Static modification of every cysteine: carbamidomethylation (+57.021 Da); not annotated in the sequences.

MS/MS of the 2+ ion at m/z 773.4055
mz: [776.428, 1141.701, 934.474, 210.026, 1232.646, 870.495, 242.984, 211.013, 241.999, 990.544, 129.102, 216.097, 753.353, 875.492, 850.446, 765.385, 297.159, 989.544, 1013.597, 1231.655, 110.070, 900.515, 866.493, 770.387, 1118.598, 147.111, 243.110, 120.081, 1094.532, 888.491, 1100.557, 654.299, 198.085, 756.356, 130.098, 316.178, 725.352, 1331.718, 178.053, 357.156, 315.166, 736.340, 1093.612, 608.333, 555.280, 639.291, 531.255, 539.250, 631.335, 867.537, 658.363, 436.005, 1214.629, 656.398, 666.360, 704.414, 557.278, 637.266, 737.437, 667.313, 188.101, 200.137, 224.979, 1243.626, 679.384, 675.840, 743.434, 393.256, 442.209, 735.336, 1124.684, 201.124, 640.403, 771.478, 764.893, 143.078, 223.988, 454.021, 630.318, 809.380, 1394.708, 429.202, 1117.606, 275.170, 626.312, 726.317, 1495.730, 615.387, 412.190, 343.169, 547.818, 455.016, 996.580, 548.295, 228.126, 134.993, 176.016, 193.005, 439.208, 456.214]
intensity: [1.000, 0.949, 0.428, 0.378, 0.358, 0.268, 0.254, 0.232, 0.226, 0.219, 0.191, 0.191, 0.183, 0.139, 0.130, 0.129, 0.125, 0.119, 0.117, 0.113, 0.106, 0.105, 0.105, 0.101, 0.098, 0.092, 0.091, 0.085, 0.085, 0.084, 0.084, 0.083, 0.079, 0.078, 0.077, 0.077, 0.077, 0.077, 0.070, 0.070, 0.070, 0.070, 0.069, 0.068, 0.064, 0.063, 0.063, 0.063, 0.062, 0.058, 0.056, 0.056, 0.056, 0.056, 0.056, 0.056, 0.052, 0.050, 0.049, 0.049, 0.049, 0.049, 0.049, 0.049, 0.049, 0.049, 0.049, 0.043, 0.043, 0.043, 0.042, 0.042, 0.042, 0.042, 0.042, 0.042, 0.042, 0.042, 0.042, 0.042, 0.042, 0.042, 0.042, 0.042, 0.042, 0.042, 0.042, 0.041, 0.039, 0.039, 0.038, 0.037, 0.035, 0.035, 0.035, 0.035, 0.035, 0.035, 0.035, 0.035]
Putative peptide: NTVNQNVPANTFVK
Assignment confidence: almost certain, 99%
Modified residues: none | Elemental formula: C67H108N20O22 | Error: +1.1 ppm | Residues the ladder does not order: N1-T2, N10-T11, F12-V13
Peak labels: y1+ (147.111) | y3+ (393.256) | y5+ (608.333) | y6+ (679.384) | y7+ (776.428) | y8+ (875.492) | y9+ (989.544) | y10+ (1117.606) | y11+ (1231.655) | b2+ (216.097) | b3+ (315.166) | b4+ (429.202) | b5+ (557.278) | b7+ (770.387) | y1-H2O+ (129.102) | y10-NH3+ (1100.557) | y11-NH3+ (1214.629) | b2-H2O+ (198.085) | b3-H2O+ (297.159) | b4-NH3+ (412.190) | b5-H2O+ (539.250) | b7-NH3+ (753.353) | a2+ (188.101) | precursor-NH3++ (764.893) | PANTF internal (531.255) | Imm-F (120.081)

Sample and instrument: The sample material stems from Bacillus thuringiensis. The study tested the toxicity of Bacillus thuringiensis crystal proteins (Cry5, Cry21, App6, Xpp55) against the root-knot nematodes Meloidogyne javanica and M. incognita, in vitro and in planta with wild Bt strains. A single proteomic run was acquired, probably to identify the crystal proteins of a Bt strain. Digested with trypsin. Mass spectrometer used: TripleTOF 6600.